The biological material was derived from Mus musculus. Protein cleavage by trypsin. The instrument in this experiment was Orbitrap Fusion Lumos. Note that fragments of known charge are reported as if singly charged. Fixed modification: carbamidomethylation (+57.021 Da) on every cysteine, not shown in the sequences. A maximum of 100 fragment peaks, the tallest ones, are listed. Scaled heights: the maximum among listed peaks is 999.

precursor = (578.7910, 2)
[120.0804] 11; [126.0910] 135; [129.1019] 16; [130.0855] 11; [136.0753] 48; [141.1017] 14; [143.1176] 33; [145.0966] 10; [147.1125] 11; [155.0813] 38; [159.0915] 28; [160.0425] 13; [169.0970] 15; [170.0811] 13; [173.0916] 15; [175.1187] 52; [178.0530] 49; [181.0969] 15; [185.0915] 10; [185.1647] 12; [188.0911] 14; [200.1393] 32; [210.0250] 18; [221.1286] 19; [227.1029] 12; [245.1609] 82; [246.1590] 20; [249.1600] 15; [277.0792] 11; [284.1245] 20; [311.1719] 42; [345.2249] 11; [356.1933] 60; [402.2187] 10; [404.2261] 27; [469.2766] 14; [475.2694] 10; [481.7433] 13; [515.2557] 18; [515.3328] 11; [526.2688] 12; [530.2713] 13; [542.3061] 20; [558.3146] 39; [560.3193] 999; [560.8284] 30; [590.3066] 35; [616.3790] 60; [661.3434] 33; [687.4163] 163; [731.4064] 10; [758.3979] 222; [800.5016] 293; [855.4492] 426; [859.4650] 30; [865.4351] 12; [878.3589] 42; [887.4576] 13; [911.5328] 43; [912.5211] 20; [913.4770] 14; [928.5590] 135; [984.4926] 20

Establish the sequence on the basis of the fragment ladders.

Precursor neutral mass is 1155.567 Da (m/z 578.7910, charge state 2+).

y ladder as read from the C-terminus, with water plus a proton (19.018) as the base:
y1 175.1187: +156.1009 = R
y2 246.1590: +71.0403 = A
y4 404.2261: +158.0671 = a gap that could be A + S, or G + T
y5 590.3066: +186.0805 = W
y6 661.3434: +71.0368 = A
y7 758.3979: +97.0545 = P
y8 855.4492: +97.0513 = P
y9 984.4926: +129.0434 = E
Last y ion to whole peptide (MH+): 172.08 = a gap that could be A + T

These steps get as far as (172.08 Da)EPPAW(158.0671 Da)AR, leaving the gaps open.

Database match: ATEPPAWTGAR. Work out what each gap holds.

AT weighs 172.085, for the gap of 172.08.
TG weighs 158.069, for the gap of 158.0671.
Peptide mass: 1155.567 Da (calculated).

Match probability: 99%
Assigned peaks:
ion	m/z
y1	175.12
y2	246.16
y4	404.23
y5	590.31
y6	661.34
y7	758.40
y8	855.45
y9	984.49
b2	173.09
b2-H2O	155.08
b3-H2O	284.12
a2	145.10
imm. W	159.09